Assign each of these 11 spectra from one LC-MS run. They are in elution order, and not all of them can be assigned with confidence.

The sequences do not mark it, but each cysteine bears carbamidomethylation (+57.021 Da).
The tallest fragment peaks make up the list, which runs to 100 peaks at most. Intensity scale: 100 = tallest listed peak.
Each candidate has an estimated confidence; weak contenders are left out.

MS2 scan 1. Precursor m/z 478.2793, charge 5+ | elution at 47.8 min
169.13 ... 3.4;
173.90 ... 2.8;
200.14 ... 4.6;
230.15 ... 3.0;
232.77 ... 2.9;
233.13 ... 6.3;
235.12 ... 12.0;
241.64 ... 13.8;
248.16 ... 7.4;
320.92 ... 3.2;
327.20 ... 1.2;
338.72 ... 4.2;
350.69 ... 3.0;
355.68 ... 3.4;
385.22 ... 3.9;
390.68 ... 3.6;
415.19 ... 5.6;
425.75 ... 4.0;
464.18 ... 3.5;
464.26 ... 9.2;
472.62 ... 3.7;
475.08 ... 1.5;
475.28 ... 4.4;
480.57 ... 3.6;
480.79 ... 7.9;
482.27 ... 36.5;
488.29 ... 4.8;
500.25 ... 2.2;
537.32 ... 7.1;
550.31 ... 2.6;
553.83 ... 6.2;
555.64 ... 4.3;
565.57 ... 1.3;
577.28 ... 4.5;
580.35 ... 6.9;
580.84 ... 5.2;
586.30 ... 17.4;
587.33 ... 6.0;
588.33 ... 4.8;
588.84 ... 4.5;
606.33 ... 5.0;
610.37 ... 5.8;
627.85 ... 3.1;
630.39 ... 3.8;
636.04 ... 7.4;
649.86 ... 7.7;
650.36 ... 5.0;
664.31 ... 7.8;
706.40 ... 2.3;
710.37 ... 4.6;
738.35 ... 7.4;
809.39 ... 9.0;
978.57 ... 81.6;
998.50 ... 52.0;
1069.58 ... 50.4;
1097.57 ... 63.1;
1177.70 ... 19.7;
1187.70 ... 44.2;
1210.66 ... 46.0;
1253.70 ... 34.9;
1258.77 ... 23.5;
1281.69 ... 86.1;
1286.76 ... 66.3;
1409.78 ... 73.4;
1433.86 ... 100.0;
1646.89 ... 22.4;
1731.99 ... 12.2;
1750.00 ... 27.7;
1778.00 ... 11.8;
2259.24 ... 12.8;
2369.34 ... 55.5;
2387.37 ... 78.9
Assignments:
1281.69: b(11)
978.57: y(9)
1409.78: b(12)
1097.57: b(9)
998.50: b(8)
1069.58: a(9)
1210.66: b(10)
482.27: y(4)
1253.70: a(11)
1750.00: a(16)
1646.89: b(15)-H2O
1177.70: y(11)
241.64: y(4)++
235.12: PH internal
1778.00: b(16)
464.26: y(4)-H2O
480.79: y(9)-H2O++
248.16: y(2)
636.04: b(17)+++
580.35: y(11)-H2O++
553.83: y(10)++
610.37: y(5)
415.19: b(3)
580.84: y(11)-NH3++
200.14: AK internal
555.64: b(15)+++
385.22: y(3)
230.15: y(2)-H2O
Peptide: REEIERGQVLAKPGTIKPHTK (99%)
Molecular formula: C104H179N33O31
Calculated monoisotopic mass: 2386.3445 Da
Error: +6.5 ppm
Matched intensity: 56%
Bond coverage: 11 of 20

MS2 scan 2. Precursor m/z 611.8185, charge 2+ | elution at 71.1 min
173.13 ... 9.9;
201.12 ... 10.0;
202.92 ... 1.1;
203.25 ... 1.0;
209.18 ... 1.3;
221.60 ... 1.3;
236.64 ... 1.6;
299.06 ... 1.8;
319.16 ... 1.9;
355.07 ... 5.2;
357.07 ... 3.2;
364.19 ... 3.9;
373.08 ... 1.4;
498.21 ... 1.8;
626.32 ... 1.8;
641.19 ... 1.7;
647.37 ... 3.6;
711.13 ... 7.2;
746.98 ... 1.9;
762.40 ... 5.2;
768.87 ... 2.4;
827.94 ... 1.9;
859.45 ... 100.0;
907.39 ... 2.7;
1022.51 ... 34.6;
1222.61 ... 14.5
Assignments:
859.45: y(8)
1022.51: y(9)
201.12: b(2)
173.13: a(2)
762.40: y(7)
364.19: b(3)
647.37: y(6)
Peptide: SLYPDAQTISK (90%)
Molecular formula: C54H87N13O19
Calculated monoisotopic mass: 1221.6241 Da
Error: -1.4 ppm
Matched intensity: 75%
Bond coverage: 4 of 10

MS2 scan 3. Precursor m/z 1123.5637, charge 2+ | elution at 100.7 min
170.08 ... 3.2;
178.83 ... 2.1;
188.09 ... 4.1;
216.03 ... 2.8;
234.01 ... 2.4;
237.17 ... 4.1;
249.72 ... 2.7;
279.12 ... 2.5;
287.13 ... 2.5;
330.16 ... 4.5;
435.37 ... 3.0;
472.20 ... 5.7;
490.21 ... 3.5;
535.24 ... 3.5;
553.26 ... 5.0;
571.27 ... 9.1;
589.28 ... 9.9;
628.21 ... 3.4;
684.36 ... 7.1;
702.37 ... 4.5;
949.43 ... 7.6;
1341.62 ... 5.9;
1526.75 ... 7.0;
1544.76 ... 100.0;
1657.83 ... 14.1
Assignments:
1544.76: y(14)
1657.83: y(15)
589.28: b(6)
571.27: b(6)-H2O
949.43: y(8)
684.36: b(7)-H2O
1526.75: y(14)-H2O
472.20: b(5)-H2O
330.16: TEV internal
702.37: b(7)
535.24: y(5)
490.21: b(5)
Peptide: TGTTEVIPGLAEKWDISEDGK (90%)
Molecular formula: C98H156N24O36
Calculated monoisotopic mass: 2245.1114 Da
Error: +0.6 ppm
Matched intensity: 80%
Bond coverage: 5 of 20

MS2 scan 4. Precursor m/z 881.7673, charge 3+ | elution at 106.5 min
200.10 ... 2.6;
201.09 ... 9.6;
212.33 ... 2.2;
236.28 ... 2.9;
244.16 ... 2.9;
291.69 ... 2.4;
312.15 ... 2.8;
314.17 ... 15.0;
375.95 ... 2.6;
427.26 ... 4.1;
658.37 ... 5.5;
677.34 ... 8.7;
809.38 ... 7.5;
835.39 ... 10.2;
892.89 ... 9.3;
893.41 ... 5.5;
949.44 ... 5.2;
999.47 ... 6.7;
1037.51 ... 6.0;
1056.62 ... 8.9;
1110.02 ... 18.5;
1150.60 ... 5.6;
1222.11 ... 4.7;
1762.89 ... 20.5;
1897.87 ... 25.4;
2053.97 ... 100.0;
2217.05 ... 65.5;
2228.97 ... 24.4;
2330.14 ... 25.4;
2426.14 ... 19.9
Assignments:
2053.97: y(18)
2217.05: y(19)
1897.87: y(16)
2330.14: y(20)
2426.14: y(21)-NH3
314.17: b(3)
835.39: y(14)++
201.09: b(2)
892.89: y(15)++
677.34: y(11)++
658.37: y(6)
949.44: y(16)++
1222.11: y(21)++
427.26: b(4)
Peptide: AELLYGVIDNSDFYRNDVAQANR (90%)
Molecular formula: C115H175N33O39
Calculated monoisotopic mass: 2642.2725 Da
Error: +2.9 ppm
Matched intensity: 72%
Bond coverage: 9 of 22

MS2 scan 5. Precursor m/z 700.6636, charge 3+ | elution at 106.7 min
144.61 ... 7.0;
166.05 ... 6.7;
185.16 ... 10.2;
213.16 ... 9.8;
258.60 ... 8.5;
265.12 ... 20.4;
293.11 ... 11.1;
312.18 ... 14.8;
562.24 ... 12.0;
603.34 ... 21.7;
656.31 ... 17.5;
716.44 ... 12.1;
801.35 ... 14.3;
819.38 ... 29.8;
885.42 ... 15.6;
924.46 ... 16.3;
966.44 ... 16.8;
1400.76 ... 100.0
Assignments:
819.38: y(7)
265.12: a(2)
656.31: y(6)
966.44: y(8)
312.18: y(2)
801.35: y(7)-H2O
293.11: b(2)
Peptide: YELSDNELAVFYSAADHR (90%)
Molecular formula: C93H134N24O32
Calculated monoisotopic mass: 2098.9596 Da
Error: +4.5 ppm
Matched intensity: 36%
Bond coverage: 5 of 17

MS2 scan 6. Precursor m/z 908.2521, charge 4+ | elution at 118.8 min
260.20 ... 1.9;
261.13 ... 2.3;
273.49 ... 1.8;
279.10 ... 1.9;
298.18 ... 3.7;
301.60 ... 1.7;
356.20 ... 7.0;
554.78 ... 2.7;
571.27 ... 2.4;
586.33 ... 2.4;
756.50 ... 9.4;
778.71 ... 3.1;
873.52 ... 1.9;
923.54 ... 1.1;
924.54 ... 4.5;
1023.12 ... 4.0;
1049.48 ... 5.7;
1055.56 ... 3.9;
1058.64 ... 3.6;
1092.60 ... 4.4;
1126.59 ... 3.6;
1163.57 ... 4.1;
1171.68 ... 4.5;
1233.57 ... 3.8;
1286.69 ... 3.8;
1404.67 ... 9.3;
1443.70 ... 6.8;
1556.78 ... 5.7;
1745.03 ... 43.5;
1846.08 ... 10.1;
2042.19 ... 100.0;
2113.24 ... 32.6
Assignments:
2042.19: y(20)
1745.03: y(17)
2113.24: y(21)
1846.08: y(18)
756.50: y(7)
1404.67: b(13)
356.20: b(3)
298.18: LPS internal
571.27: PSGSEL internal
279.10: YD internal
260.20: y(2)
923.54: y(18)++
Peptide: NQLPSGSELSLYDIAPVTPGVAVDLSHIPTAVKIK (90%)
Molecular formula: C164H269N41O51
Calculated monoisotopic mass: 3628.9716 Da
Error: +2.1 ppm
Matched intensity: 75%
Bond coverage: 8 of 34

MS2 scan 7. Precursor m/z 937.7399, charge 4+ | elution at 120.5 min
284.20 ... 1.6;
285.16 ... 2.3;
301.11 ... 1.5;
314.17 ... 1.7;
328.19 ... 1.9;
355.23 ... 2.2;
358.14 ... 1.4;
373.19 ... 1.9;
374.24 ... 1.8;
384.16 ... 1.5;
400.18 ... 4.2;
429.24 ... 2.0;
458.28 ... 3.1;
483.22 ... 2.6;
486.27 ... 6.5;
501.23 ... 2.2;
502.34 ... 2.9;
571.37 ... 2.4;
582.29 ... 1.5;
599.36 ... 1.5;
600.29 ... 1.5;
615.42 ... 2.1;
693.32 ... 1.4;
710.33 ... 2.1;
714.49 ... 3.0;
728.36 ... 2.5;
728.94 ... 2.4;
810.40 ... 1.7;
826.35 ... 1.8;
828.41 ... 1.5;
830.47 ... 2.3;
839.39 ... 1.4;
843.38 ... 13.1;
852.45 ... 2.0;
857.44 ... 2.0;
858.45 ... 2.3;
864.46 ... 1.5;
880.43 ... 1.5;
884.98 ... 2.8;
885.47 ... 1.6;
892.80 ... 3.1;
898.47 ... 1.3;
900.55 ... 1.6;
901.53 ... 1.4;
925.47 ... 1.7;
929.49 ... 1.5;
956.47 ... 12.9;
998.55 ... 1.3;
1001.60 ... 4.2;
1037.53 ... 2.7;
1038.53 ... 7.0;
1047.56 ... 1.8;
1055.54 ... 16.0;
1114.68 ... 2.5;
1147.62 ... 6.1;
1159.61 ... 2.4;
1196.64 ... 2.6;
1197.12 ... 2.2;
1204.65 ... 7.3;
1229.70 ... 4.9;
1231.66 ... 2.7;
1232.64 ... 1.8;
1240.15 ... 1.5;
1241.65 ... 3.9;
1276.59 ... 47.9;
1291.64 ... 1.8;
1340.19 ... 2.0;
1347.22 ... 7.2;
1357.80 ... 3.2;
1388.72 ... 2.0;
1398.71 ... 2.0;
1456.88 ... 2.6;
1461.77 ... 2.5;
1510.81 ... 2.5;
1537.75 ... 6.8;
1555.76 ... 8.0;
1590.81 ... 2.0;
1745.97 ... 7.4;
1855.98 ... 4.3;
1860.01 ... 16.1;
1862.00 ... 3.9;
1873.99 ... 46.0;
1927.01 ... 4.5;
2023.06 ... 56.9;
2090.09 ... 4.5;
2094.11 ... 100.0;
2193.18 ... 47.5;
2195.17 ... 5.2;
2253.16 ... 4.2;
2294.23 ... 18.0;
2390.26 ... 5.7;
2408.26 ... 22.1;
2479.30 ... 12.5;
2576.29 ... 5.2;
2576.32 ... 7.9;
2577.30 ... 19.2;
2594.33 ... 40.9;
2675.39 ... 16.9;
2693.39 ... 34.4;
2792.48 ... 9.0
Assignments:
2094.11: y(19)
2023.06: y(18)
2193.18: y(20)
2594.33: y(24)
2693.39: y(25)
2408.26: y(22)
2577.30: y(24)-NH3
2294.23: y(21)
2675.39: y(25)-H2O
1860.01: y(17)
1055.54: b(10)
843.38: b(8)
956.47: b(9)
2479.30: y(23)
2792.48: y(26)
1555.76: b(15)
2576.32: y(24)-H2O
1745.97: y(16)
1204.65: y(22)++
1347.22: y(25)++
1537.75: b(15)-H2O
1147.62: y(21)++
2390.26: y(22)-H2O
1229.70: y(11)
1001.60: y(9)
400.18: b(4)
1357.80: y(12)
714.49: y(6)
502.34: y(4)
1037.53: b(10)-H2O
1456.88: y(13)
1114.68: y(10)
1510.81: y(28)++
728.36: b(7)
728.94: y(13)++
285.16: b(3)
615.42: y(5)
429.24: SIDL internal
328.19: DLV internal
374.24: y(3)
1047.56: y(19)++
826.35: b(8)-NH3
314.17: VVD internal
900.55: y(8)
1240.15: y(23)++
301.11: AND internal
358.14: NDQ internal
898.47: y(25)+++
Peptide: VANDQSIDLVVDANTVAYNSSDVKDITADVLKQVK (99%)
Molecular formula: C161H267N43O59
Calculated monoisotopic mass: 3746.9214 Da
Error: +2.4 ppm
Matched intensity: 71%
Bond coverage: 25 of 34

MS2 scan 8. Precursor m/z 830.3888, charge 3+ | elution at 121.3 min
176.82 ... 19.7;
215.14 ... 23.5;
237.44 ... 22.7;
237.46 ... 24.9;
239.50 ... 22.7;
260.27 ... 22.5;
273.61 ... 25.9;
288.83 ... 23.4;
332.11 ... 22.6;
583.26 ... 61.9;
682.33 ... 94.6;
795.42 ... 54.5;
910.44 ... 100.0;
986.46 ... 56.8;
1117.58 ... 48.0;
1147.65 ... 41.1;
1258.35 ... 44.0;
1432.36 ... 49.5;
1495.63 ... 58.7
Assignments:
910.44: y(7)
682.33: y(5)
583.26: y(4)
986.46: b(8)-H2O
795.42: y(6)
215.14: TL internal
332.11: TDD internal
Peptide: LFDHLNYTLTDDMDIVNMYR (90%)
Molecular formula: C110H165N27O35S2
Calculated monoisotopic mass: 2488.1403 Da
Error: +1.7 ppm
Matched intensity: 51%
Bond coverage: 4 of 19

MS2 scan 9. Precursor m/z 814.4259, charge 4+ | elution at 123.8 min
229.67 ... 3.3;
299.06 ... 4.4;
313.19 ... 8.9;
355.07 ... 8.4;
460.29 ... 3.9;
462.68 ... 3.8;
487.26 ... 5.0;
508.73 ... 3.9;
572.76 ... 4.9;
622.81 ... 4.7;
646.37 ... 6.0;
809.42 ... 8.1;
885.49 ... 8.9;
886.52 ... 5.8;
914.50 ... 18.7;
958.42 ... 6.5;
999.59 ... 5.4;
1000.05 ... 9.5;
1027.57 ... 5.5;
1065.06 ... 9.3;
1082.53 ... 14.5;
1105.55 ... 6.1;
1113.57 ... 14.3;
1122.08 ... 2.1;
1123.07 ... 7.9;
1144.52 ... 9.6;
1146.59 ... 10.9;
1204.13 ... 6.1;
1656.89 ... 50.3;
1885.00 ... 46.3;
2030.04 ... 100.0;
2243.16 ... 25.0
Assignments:
1656.89: y(16)
1885.00: y(18)
1144.52: b(10)
885.49: y(17)++
313.19: QLA internal
886.52: y(8)
572.76: b(10)++
508.73: b(9)++
460.29: y(4)
Peptide: SVNDVKEDEQILDIGDASAQQLAEILKNAK (60%)

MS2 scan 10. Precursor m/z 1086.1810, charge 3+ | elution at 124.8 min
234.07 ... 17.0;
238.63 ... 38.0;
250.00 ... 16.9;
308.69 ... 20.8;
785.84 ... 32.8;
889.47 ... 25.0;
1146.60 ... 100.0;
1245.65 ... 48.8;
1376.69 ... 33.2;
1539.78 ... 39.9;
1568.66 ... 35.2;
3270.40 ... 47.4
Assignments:
1146.60: y(11)
1245.65: y(12)
1539.78: y(14)
1376.69: y(13)
785.84: b(14)++
889.47: y(8)
Peptide: GIMEGEYDHLPEQAFYMVGSIDEAVEKAK (60%)

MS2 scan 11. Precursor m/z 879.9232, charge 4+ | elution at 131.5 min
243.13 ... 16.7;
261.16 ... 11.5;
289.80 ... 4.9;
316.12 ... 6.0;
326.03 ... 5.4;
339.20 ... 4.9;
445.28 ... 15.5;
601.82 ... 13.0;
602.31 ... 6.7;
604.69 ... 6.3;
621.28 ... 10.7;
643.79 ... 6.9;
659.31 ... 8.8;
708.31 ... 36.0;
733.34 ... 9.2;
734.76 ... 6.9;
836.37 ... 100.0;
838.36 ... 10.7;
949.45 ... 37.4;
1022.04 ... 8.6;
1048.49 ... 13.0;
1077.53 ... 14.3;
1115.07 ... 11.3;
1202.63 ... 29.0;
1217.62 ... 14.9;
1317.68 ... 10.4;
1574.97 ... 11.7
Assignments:
836.37: y(7)
949.45: y(8)
708.31: y(6)
243.13: b(2)
1077.53: y(9)
1048.49: b(9)
621.28: y(5)
733.34: b(6)
Peptide: IEVEDFPAFILVDDKGNDFFQQIQSSQCAR (90%)
Molecular formula: C156H234N40O51S
Calculated monoisotopic mass: 3515.6667 Da
Error: -0.9 ppm
Matched intensity: 55%
Bond coverage: 8 of 29

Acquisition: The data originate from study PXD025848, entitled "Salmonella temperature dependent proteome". The sample comes from Salmonella enterica subsp. enterica serovar Typhimurium str. 14028S. The study examines how Salmonella Typhimurium adapts its proteome to growth outside the host, combining nutrient-rich (LB) or minimal (PCN) medium with growth temperatures from 8 °C to 37 °C. Whole-cell lysates of wild-type cultures at late-log phase were analysed by label-free quantification, with three biological replicates per condition. Each lower temperature was compared with 37 °C in the same medium. Late-log cells lysed in 9.3 M urea; DTT reduction, iodoacetamide alkylation, LysC/trypsin digestion; nano-LC on PepMap C18 (50 cm, 180 min gradient) with Q Exactive Plus, data-dependent MS/MS, label-free quantification. Recorded for this sample: strain: 14028s (NCTC 12023); genotype: wild type; material: whole cell lysate; treatment: growth temperature 20 °C; medium: LB medium. Proteins were digested with trypsin.